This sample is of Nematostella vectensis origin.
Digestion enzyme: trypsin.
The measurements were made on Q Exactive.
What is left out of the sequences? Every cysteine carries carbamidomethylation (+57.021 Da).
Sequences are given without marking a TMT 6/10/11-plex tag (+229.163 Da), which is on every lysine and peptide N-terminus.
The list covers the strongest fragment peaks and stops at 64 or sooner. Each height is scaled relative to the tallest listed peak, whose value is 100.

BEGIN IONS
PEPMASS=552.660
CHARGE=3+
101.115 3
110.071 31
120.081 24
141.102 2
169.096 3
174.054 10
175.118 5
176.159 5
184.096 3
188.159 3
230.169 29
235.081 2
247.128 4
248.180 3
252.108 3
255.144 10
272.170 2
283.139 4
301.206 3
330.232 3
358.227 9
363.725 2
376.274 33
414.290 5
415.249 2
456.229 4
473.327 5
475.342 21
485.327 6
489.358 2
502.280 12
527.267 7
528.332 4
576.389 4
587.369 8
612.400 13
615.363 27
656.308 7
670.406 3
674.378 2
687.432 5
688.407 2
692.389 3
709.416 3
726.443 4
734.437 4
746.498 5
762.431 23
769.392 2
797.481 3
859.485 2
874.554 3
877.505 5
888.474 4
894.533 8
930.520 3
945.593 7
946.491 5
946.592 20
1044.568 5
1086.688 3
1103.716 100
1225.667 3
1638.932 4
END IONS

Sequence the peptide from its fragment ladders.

The precursor at m/z 552.660, charge 3+, has a neutral mass of 1654.958 Da.

y ions in order from the C-terminus, measured from water plus a proton (19.018):
y1 376.274: +357.256 = K(+229.16)
y2 475.342: +99.068 = V
y3 612.400: +137.058 = H
y4 726.443: +114.043 = N
y5 797.481: +71.038 = A
y6 894.533: +97.052 = P
MH+ minus the last y ion: 761.43 = a gap, not read here

b series, reading in from the N-terminus, initial value a proton (1.007):
b1 358.227: +357.220 = Q with the terminal +229.16
b3 502.280: +144.053 = tentatively G + S, order unknown
b4 615.363: +113.083 = L/I
b5 762.431: +147.068 = F
b6 859.485: +97.054 = P
b7 930.520: +71.035 = A
b8 1044.568: +114.048 = N
MH+ minus water minus the last b ion: 593.39 = a gap, not read here

From these steps alone: Q[144.053]LFPANHVK. L is written for L/I.

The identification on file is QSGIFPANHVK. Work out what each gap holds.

144.053: SG, 144.053 by calculation
The peptide's calculated mass is 1654.956 Da.

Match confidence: confident, 99%
Peaks accounted for: [(110.071, "Imm-H"), (120.081, "Imm-F"), (141.102, "internal PA-CO"), (169.096, "internal PA"), (230.169, "tag ion"), (252.108, "internal NH"), (283.139, "internal PAN"), (330.232, "a1"), (358.227, "b1"), (363.725, "y4^2+"), (376.274, "y1"), (475.342, "y2"), (502.280, "b3"), (587.369, "a4"), (612.400, "y3"), (615.363, "b4"), (709.416, "y4-NH3"), (726.443, "y4"), (734.437, "a5"), (762.431, "b5"), (797.481, "y5"), (859.485, "b6"), (877.505, "y6-NH3"), (894.533, "y6"), (930.520, "b7"), (1044.568, "b8")]